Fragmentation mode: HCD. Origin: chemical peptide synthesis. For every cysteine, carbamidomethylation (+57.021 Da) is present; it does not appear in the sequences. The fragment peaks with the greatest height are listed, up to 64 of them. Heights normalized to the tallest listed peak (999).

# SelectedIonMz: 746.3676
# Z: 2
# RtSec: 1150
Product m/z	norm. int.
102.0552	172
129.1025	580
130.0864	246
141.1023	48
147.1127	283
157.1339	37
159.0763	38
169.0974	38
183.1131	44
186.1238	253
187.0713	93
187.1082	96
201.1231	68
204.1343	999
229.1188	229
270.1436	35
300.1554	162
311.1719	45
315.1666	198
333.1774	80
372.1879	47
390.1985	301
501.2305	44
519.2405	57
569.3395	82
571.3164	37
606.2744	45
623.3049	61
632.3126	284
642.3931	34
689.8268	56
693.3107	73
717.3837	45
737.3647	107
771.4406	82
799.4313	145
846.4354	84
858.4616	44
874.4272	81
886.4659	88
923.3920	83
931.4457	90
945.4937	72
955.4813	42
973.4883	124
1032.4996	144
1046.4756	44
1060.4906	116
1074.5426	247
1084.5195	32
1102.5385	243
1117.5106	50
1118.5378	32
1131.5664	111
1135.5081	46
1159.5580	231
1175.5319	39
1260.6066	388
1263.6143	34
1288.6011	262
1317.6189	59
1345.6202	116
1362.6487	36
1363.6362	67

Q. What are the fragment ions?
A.
* 147.1127 = y1
* 204.1343 = y2
* 333.1774 = y3
* 390.1985 = y4
* 519.2405 = y5
* 606.2744 = y6
* 693.3107 = y7
* 923.3920 = y9
* 1263.6143 = y12
* 632.3126 = y12^2
* 689.8268 = y13^2
* 229.1188 = b2
* 300.1554 = b3
* 569.3395 = b5
* 799.4313 = b7
* 886.4659 = b8
* 973.4883 = b9
* 1102.5385 = b10
* 1159.5580 = b11
* 1288.6011 = b12
* 1345.6202 = b13
* 129.1025 = y1-H2O
* 130.0864 = y1-NH3
* 186.1238 = y2-H2O
* 187.1082 = y2-NH3
* 315.1666 = y3-H2O
* 372.1879 = y4-H2O
* 501.2305 = y5-H2O
* 623.3049 = y12-H2O^2
* 955.4813 = b9-H2O
* 1084.5195 = b10-H2O
* 201.1231 = a2
* 771.4406 = a7
* 945.4937 = a9
* 1074.5426 = a10
* 1131.5664 = a11
* 1260.6066 = a12
* 737.3647 = prec-H2O^2
* 159.0763 = internal DA-CO
* 187.0713 = internal DA
* 102.0552 = immonium E

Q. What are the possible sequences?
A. LDALRTESSEGEGK (0.99)